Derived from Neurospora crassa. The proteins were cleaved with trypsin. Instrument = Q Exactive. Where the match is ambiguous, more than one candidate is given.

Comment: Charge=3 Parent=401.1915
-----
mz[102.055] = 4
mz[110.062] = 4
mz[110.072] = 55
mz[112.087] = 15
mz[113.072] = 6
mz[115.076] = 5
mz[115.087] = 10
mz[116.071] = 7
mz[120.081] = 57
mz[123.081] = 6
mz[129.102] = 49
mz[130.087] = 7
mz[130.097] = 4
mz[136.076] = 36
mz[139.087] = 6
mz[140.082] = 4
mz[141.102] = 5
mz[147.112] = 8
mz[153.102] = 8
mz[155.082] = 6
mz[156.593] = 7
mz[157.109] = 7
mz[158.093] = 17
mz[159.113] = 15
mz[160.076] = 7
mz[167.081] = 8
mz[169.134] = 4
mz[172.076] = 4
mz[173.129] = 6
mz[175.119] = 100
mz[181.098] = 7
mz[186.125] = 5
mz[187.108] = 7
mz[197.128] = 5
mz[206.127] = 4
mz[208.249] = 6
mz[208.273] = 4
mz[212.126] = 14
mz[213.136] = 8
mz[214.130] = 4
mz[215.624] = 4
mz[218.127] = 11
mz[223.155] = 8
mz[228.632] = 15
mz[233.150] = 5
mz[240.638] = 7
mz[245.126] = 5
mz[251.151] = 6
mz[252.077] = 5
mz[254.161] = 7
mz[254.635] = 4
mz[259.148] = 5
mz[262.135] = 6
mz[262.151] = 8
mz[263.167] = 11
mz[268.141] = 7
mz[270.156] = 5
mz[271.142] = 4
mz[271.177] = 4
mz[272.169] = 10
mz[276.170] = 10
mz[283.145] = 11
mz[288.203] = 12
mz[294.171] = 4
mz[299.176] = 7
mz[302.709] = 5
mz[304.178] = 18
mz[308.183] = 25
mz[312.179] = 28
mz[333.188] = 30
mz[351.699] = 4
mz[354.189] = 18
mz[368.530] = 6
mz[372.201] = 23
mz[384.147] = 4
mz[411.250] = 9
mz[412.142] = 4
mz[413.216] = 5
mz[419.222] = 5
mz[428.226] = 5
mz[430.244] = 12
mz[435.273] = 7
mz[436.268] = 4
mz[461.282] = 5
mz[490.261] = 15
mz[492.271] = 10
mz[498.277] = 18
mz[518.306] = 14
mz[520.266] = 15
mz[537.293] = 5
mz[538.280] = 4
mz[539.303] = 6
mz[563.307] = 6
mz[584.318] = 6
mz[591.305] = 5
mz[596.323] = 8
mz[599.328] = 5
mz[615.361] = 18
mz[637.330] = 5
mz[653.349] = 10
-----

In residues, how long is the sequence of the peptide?
A total of 12 residues.

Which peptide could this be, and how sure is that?
GRAS[+79.9663]PGGGGHIR
Match probability: 0.99
Could also be: none

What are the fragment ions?
110.072 = imm H, 112.087 = imm R-NH3, 157.109 = y1-H2O, 158.093 = y1-NH3, 175.119 = y1, 213.136 = y3++, 214.130 = b2, 254.635 = b6-H3PO4++, 268.141 = b3-NH3, 270.156 = y5++, 271.177 = y2-NH3, 283.145 = b7-H3PO4++, 288.203 = y2, 354.189 = b4-H3PO4, 368.530 = prec-H3PO4+++, 539.303 = y5, 596.323 = y6, 653.349 = y7

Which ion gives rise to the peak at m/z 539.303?
For m/z 539.303, the assignment is y5: the last 5 residues (GGHIR), charge 1+.